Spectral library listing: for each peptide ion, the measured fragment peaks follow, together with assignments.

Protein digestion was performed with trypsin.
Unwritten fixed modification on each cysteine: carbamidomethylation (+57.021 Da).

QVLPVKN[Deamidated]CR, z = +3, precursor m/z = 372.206
84.045 | 118 [immonium Q-NH3]
84.082 | 272 [immonium K-NH3]
86.097 | 555 [immonium L/I]
89.061 | 186
101.060 | 91
110.072 | 81
111.044 | 113
117.092 | 253
129.055 | 77
129.103 | 634
130.087 | 73
131.082 | 106
133.086 | 177
147.113 | 84
169.134 | 383 [int. PV-CO]
175.120 | 76 [y1]
182.129 | 164
183.113 | 201
197.129 | 112 [int. PV]
200.140 | 93 [a2]
210.124 | 86 [b2-H2O]
281.126 | 37 [y4-NH3^2]
285.010 | 186
286.009 | 124
287.009 | 76
289.640 | 87 [y4^2]
323.208 | 348 [b3-H2O]
335.150 | 999 [y2]
339.176 | 33 [y5^2]
355.071 | 132
355.233 | 182
356.072 | 199
357.068 | 106
387.700 | 460 [y6^2]
420.261 | 86 [b4-H2O]
444.243 | 63 [y7^2]
450.177 | 430 [y3]
519.329 | 69 [b5-H2O]
578.276 | 266 [y4]
677.343 | 107 [y5]
Confidence: 0.99

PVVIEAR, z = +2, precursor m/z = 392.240
57.071 | 17
58.379 | 13
70.066 | 999 [immonium P]
72.082 | 75 [immonium V]
79.616 | 15
84.828 | 17
92.346 | 20
100.724 | 15
149.024 | 228
150.595 | 16
150.921 | 18
169.134 | 989 [a2]
175.119 | 38 [y1]
185.166 | 18
188.596 | 17
197.129 | 366 [b2]
229.130 | 20 [y2-NH3]
246.157 | 256 [y2]
296.197 | 66 [b3]
341.169 | 19
375.200 | 37 [y3]
488.283 | 88 [y4]
520.193 | 19
587.352 | 58 [y5]
Confidence: 0.98